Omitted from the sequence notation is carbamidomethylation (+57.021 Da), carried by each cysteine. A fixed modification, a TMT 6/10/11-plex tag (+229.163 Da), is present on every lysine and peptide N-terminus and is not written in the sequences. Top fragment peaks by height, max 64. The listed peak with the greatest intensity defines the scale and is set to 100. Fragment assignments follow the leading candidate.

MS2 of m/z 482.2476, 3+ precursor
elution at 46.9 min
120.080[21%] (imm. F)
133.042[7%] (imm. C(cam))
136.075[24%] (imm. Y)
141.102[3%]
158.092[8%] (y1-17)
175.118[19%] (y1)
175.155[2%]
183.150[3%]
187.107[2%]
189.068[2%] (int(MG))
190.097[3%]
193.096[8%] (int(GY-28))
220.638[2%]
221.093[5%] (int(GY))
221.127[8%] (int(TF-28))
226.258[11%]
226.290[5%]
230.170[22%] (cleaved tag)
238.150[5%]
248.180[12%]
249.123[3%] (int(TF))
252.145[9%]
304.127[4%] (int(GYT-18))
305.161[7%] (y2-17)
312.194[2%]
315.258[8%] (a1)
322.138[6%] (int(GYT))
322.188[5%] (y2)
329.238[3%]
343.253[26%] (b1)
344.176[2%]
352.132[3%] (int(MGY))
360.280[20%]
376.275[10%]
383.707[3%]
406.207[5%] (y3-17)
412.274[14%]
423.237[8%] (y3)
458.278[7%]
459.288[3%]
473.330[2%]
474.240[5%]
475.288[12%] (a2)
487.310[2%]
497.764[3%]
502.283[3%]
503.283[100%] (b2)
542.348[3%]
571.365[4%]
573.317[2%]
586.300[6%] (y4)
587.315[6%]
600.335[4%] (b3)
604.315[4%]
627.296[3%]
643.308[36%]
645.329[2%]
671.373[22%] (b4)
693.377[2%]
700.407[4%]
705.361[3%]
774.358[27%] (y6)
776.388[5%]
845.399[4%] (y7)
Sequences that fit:
1. LCPAMGYTFR 0.99
Modified residues: only the fixed ones | Molecular formula: C62[13C]4H102N15[15N]O16S2 | Calculated mass: 1443.7206 Da | Share of listed intensity explained: 64% | Cleavages seen: 8 of 9 | Measured neutral mass: 1443.721 Da

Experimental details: Material from Homo sapiens was analysed. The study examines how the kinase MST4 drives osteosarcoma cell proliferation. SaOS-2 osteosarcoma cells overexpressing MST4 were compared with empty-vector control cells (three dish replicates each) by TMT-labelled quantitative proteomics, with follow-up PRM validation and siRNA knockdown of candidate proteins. Recorded for this sample: strain: SaOS-2; material: osteosarcoma cells; tmt mix: MST4 overexpression and empty vector control, three replicates each. Protein cleavage by trypsin. Instrument and fragmentation method: Orbitrap Fusion, HCD.